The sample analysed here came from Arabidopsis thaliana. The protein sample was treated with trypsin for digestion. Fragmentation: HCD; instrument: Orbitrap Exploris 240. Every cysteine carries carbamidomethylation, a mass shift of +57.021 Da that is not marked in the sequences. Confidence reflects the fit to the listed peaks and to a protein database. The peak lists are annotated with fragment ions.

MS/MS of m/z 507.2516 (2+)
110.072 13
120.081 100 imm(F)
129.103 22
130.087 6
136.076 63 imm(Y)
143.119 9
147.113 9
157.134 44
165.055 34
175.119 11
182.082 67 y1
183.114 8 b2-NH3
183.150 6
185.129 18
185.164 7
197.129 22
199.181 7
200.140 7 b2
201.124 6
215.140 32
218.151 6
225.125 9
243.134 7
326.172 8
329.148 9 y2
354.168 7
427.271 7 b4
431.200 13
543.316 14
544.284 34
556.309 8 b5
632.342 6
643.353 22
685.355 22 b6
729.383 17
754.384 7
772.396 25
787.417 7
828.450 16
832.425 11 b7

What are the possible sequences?
1. KAQVEEFY - confident